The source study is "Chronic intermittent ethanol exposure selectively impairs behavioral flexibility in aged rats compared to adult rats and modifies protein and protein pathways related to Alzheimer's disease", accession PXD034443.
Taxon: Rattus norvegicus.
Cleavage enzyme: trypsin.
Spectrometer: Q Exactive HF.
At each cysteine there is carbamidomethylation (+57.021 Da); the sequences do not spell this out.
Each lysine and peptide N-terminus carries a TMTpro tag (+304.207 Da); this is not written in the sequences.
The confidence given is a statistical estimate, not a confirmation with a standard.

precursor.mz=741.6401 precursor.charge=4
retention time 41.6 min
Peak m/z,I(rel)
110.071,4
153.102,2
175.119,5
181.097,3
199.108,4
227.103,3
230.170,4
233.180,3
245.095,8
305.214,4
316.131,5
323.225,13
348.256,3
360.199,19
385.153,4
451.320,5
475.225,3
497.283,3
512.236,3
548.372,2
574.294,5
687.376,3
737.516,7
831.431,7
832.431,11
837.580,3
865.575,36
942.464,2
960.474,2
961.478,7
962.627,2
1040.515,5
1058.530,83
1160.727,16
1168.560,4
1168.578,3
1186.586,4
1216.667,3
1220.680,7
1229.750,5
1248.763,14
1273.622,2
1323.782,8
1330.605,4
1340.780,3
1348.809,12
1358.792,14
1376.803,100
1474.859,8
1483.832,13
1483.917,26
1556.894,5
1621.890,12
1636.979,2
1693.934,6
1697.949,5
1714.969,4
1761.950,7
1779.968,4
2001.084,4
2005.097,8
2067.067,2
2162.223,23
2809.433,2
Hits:
* KQPPTSEPM[+15.9949]ASQPEGSLVDGQR: 0.99
Formula: C113[13C]14H209N31[15N]4O43S
Error: -0.1 ppm
Intensity explained: 48%
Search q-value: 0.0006
Protein's organism: Rattus norvegicus
Observed mass: 2962.531 Da
Order not fixed by the main ion series: P4-T5, S6-E7, P8-P13, G15-S16, G20-Q21
Fragment assignments:
- y1, 175.119
- int(PT-H2O), 181.097
- int(PT), 199.108
- int(EP), 227.103
- int(PM[+15.9949]), 245.095
- tag ion, 305.214
- int(PM[+15.9949]A), 316.131
- y3, 360.199
- y4, 475.225
- int(PPTSE), 512.236
- y5, 574.294
- y6, 687.376
- b1, 737.516
- y8, 831.431
- a2, 837.580
- b2, 865.575
- y9-H2O, 942.464
- y9, 960.474
- b3, 962.627
- b5, 1160.727
- y11-NH3, 1168.560
- b6-H2O, 1229.750
- a7, 1348.809
- b7-H2O, 1358.792
- b7, 1376.803
- b9-CH4SO, 1556.894
- b11-CH4SO, 1714.969